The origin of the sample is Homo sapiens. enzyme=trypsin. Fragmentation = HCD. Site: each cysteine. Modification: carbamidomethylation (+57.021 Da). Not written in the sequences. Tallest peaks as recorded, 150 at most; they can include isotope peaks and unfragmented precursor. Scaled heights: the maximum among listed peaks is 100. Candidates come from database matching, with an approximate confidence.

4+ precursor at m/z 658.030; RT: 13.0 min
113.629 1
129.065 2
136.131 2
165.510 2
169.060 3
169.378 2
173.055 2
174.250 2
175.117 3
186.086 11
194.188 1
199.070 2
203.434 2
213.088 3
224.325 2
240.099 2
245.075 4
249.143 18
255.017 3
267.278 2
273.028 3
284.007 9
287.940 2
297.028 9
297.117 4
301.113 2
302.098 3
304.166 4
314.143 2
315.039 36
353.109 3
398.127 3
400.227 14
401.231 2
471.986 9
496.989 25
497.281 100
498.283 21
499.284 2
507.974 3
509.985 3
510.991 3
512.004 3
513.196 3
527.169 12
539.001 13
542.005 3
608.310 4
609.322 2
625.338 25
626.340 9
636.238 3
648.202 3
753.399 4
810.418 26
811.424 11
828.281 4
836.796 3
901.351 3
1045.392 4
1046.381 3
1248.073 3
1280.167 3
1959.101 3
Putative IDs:
* EDGNEEDKENQGDETQGQQPPQR selected as M+1 | 0.90
Mods: none; Calculated mass: 2627.0968 Da; Bonds covered: 9 of 22; Precursor neutral mass: 2628.091 Da (M+1 peak)
Interpreted peaks: 175.12 -> y1, 400.23 -> y3, 497.28 -> y4, 249.14 -> y4++, 625.34 -> y5, 753.40 -> y6, 810.42 -> y7, 245.08 -> b2, 302.10 -> b3, 1046.38 -> b9, 608.31 -> y5-NH3, 398.13 -> b4-H2O, 527.17 -> b5-H2O, 636.24 -> b11-NH3++, 173.06 -> internal-DG, 186.09 -> internal-QG, 301.11 -> internal-GNE, 314.14 -> internal-QGQ, 401.23 -> y3 isotope, 498.28 -> y4 isotope, 499.28 -> y4 2nd isotope, 626.34 -> y5 isotope, 811.42 -> y7 isotope